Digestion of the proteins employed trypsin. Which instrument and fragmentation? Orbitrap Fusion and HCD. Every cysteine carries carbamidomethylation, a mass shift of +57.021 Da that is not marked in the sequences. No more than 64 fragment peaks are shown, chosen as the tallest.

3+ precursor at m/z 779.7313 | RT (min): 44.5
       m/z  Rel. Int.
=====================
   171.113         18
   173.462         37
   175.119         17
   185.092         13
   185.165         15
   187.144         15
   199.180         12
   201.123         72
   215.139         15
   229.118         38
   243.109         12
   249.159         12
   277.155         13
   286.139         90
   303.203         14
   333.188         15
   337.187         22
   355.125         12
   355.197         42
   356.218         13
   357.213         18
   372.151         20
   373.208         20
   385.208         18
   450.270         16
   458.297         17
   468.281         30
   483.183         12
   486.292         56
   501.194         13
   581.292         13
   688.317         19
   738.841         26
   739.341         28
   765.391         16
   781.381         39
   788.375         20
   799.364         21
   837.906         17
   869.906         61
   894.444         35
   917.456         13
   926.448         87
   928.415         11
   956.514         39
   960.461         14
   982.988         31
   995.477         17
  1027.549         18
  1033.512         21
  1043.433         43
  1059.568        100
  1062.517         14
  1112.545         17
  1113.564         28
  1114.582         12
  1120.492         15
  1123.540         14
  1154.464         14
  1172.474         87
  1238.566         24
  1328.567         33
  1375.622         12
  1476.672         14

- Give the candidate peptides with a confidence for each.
  LGTTIIYVTHDQTEAM(ox)TLGTR (confidence 99%)

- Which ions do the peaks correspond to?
  171.113 (b2); 175.119 (y1); 333.188 (y3); 355.197 (b4-H2O); 373.208 (b4); 458.297 (a5); 468.281 (b5-H2O); 486.292 (b5); 688.317 (y12++); 738.841 (y13++); 739.341 (y13++ isotope); 765.391 (y7); 788.375 (y14++); 837.906 (y15-CH4SO++); 869.906 (y15++); 894.444 (y16-CH4SO++); 926.448 (y16++); 982.988 (y17++); 995.477 (y9); 1033.512 (y18++); 1112.545 (y20++); 1123.540 (y10); 1238.566 (y11); 1375.622 (y12); 1476.672 (y13)